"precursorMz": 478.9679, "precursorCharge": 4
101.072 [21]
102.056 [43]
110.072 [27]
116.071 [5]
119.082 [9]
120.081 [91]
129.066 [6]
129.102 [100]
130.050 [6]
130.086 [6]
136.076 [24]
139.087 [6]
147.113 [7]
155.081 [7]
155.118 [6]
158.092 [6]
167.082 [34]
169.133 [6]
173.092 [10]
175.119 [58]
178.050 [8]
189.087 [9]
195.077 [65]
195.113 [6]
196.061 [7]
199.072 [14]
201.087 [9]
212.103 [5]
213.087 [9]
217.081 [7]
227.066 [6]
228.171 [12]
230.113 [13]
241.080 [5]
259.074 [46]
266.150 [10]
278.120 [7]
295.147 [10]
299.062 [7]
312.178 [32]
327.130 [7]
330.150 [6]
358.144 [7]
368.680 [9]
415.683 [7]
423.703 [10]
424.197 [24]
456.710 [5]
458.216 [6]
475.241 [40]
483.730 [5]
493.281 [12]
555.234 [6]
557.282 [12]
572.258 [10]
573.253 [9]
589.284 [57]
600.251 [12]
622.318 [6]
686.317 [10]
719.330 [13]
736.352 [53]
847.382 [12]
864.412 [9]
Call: EM[Oxidation]VKAEEDTQFNYHR [probable, 90%]
Calculated monoisotopic mass: 1911.8421 Da; Precursor mass error: +0.2 ppm; Intensity explained: 63%; Protein's organism: Homo sapiens
Fragment matches: {"Imm-Q": 101.072, "a1": 102.056, "Imm-H": 110.072, "Imm-F": 120.081, "Imm-Y": 136.076, "y1-NH3": 158.092, "internal AE-CO": 173.092, "y1": 175.119, "internal DT-CO": 189.087, "internal DT-H2O": 199.072, "internal AE": 201.087, "internal TQ-H2O": 212.103, "b2-CH4SO": 213.087, "internal DT": 217.081, "internal VK": 228.171, "internal TQ": 230.113, "b2-H2O": 259.074, "y4²⁺": 295.147, "y2": 312.178, "b3-H2O": 358.144, "y5²⁺": 368.680, "y6-NH3²⁺": 424.197, "y3-NH3": 458.216, "y3": 475.241, "y4-NH3": 572.258, "y4": 589.284, "b6-H2O": 686.317, "y5-NH3": 719.330, "y5": 736.352, "y6-NH3": 847.382, "y6": 864.412}

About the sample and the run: The sample originates from Homo sapiens. Conditions of this sample: material: peripheral blood mononuclear cells; treatment: untreated control; extract: nuclear proteins; method: Q Exactive LC-MS/MS. Digested with trypsin. Fragmented by HCD.